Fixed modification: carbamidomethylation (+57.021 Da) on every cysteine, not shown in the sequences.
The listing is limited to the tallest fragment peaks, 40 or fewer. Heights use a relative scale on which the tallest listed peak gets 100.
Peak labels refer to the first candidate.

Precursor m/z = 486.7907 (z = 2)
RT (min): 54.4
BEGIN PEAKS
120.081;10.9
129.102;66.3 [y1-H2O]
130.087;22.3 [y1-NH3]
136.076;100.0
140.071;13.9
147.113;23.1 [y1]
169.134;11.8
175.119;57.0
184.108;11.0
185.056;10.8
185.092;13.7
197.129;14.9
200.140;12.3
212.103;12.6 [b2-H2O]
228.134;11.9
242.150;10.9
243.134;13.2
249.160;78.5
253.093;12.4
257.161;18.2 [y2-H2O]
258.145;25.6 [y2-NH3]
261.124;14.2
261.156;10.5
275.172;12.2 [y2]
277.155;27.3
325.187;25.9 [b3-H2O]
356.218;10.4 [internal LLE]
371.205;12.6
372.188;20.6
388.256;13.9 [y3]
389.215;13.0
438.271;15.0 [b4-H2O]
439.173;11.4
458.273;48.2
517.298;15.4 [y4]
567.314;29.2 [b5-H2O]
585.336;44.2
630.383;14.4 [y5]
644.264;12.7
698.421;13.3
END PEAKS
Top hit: QTLLEIQK
Confidence: confident, 99%
Theoretical neutral mass: 971.5651 Da | Share of listed intensity explained: 33% | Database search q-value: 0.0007 | Source protein: Chloride channel CLIC-like protein 1 (Clcc1, Q99LI2) | Location: 132-139 | Organism: Mus musculus | Residues the ladder does not order: Q1-L3

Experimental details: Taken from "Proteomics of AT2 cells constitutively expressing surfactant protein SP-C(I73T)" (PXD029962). Sample source (organism): Mus musculus. Digestion was done with trypsin. How were the spectra acquired? On Q Exactive HF, using HCD.